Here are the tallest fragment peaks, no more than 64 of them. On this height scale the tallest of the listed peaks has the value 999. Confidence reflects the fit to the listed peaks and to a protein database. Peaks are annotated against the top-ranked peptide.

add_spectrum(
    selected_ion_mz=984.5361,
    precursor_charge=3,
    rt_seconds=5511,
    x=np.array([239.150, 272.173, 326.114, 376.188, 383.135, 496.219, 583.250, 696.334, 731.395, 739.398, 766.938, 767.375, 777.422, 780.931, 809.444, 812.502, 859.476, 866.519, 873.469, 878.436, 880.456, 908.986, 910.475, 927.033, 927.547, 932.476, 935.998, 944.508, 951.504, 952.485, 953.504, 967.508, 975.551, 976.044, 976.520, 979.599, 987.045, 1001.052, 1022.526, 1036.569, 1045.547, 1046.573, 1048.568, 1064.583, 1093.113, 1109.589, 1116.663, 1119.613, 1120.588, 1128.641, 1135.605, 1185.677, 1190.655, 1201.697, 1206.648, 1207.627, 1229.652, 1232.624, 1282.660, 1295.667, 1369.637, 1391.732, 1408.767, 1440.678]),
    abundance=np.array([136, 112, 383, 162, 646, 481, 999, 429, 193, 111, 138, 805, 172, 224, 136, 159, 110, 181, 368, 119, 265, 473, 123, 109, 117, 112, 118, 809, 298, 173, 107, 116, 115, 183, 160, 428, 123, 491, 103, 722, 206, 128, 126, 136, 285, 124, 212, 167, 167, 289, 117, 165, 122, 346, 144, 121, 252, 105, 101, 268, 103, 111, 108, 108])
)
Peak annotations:
326.114 y2
383.135 y3
496.219 y4
583.250 y5
696.334 y6
767.375 y7
880.456 y8
951.504 y9
1064.583 y10
1135.605 y11
1206.648 y12
1391.732 y14
866.519 b8
979.599 b9
1116.663 b10
731.395 b15^2
780.931 b16^2
809.444 b17^2
873.469 b18^2
908.986 b19^2
944.508 b20^2
1001.052 b21^2
1036.569 b22^2
1093.113 b23^2
1128.641 b24^2
1046.573 y10-H2O
239.150 b2-NH3
1185.677 b11-H2O
935.998 b20-NH3^2
1119.613 b24-H2O^2
Interpretation: VRPGETLLIHSGSGGVGQAAIAIALSLGC(triox)R (0.85)
Modifications: trioxidation on C29 | Calculated mass: 2950.5658 Da | Share of listed intensity explained: 68% | Backbone bonds with an ion: 17 of 29 | Species: Homo sapiens | Observed mass: 2950.586 Da | Stretches of unproven order: V1-L8, S11-G15, C29-R30

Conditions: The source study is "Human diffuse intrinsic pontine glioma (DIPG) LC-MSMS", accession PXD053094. Sample organism: Homo sapiens. Experimental condition: material: anti-Flag immunoprecipitate from whole-cell lysate; extract: Flag affinity pull-down, SDS-PAGE gel bands. The digest was prepared with trypsin. Peptides were fragmented with HCD and the spectra were recorded on Q Exactive HF.